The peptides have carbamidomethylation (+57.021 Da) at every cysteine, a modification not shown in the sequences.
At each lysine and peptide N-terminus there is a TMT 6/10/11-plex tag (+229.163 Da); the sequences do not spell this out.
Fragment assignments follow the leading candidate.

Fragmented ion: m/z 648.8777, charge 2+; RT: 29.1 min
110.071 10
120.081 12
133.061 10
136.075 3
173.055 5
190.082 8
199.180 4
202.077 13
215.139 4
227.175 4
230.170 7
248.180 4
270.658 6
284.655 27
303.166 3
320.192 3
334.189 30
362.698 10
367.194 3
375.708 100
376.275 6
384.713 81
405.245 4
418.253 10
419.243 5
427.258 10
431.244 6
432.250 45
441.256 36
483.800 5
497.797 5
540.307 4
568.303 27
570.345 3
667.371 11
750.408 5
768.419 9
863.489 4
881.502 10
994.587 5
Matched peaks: y1 +N = 133.06; y2 +G = 190.08; y3 +L = 303.17; b2 +SN = 431.24; b3 +H = 568.30; b4 +V = 667.37; b5 +T = 768.42; b5++ = 384.71; b6 +L = 881.50; b6++ = 441.26; b7 +I = 994.59; b7++ = 497.80; y2-NH3 = 173.06; b5-H2O = 750.41; b5-H2O++ = 375.71; b6-H2O = 863.49; b6-H2O++ = 432.25; a3 = 540.31; int(LI-CO) = 199.18; int(TL) = 215.14; int(LI) = 227.18; immonium H = 110.07; intact tag = 230.17
Suggested sequence: SNHVTLILGN (99%)
Formula: C54[13C]4H98N15[15N]O17
Calculated mass: 1295.7400 Da
Mass error: +0.6 ppm
Bonds covered: 8 of 9
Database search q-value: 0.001
Termini: one end was not made by the enzyme

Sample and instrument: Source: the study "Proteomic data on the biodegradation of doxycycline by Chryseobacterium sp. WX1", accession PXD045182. The sample was sourced from Chryseobacterium sp. P567. Recorded for this sample: strain: WX1; material: cells; time: 24 h; medium: doxycycline degradation medium. The digestion used trypsin. How were the spectra acquired? On Orbitrap Exploris 480, using HCD.